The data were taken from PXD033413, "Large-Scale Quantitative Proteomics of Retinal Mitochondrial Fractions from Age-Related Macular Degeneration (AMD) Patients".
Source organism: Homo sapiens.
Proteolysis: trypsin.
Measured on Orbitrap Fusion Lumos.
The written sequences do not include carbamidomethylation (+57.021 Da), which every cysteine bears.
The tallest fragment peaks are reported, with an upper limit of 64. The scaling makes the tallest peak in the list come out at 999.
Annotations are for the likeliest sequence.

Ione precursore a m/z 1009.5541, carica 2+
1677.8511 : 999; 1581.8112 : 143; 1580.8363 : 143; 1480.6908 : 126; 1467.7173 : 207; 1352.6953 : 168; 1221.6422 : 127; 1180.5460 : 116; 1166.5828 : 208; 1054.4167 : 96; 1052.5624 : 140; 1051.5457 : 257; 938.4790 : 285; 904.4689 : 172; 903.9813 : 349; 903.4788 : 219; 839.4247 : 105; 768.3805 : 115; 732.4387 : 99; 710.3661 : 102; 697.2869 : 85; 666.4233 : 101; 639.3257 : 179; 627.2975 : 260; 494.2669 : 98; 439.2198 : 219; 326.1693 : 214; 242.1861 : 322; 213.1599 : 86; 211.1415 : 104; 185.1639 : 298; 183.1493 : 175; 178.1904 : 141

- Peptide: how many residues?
  Its length is 18 residues.

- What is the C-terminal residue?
  Lysine (K).

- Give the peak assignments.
  - 439.22: y3
- 639.33: y5
- 768.38: y6
- 938.48: y8
- 1166.58: y10
- 1352.70: y12
- 1467.72: y13
- 1580.84: y14
- 1677.85: y15
- 839.42: y15 2+
- 903.48: y16 2+
- 213.16: b2
- 666.42: b6
- 185.16: a2
- 242.19: internal-LK
- 326.17: internal-PLD
- 627.30: internal-PLDSVD
- 903.98: y16 2+ isotope

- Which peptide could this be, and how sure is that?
  1. VLKPLDSVDLGLETVYEK, confident

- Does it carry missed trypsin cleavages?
  Missed cleavages: none.